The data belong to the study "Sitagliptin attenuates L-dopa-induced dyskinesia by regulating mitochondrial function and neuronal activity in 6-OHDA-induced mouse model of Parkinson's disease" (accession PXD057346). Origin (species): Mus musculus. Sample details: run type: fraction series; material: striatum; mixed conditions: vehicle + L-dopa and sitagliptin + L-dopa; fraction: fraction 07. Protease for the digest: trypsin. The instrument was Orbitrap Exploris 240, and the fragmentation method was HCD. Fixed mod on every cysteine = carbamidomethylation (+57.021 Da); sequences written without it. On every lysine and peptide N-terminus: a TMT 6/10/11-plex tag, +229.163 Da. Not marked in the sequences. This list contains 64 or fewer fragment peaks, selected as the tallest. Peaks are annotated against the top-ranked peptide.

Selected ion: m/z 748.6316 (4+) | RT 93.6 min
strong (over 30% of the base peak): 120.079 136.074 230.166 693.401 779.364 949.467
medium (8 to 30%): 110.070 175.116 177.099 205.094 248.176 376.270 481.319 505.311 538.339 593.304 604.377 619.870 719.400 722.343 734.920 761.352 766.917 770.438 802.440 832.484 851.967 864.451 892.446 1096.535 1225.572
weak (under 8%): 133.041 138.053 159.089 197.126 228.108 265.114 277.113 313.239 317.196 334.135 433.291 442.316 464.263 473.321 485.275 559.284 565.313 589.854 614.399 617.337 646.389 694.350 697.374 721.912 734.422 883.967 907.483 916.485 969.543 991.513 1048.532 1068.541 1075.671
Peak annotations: {"immonium F": 120.079, "immonium Y": 136.074, "internal GF-CO": 177.099, "internal GF": 205.094, "intact tag": 230.166, "internal FE": 277.113, "b1": 317.196, "internal GFE": 334.135, "y1": 376.270, "b2": 464.263, "y4^2+": 481.319, "y2": 505.311, "y5^2+": 538.339, "a3": 565.313, "b3": 593.304, "y3": 604.377, "y6^2+": 619.870, "y7^2+": 693.401, "a4": 694.350, "b4": 722.343, "y8-CH4SO^2+": 734.920, "b5-H2O": 761.352, "y8^2+": 766.917, "y9-CH4SO^2+": 770.438, "b5": 779.364, "y9^2+": 802.440, "y10-CH4SO^2+": 851.967, "a6": 864.451, "y10^2+": 883.967, "b6": 892.446, "b7": 949.467, "a8": 1068.541, "y5": 1075.671, "b8": 1096.535, "b9": 1225.572}
First choice: SFEEGLGFEYAM[Oxidation]FYNKVEK
Posterior probability: 0.99
Mass error: -12.4 ppm; Explained intensity: 79%; Source protein: Acyl-coenzyme A thioesterase THEM4 (Them4, Q3UUI3); Location: 105-123; Residues the ladder does not order: none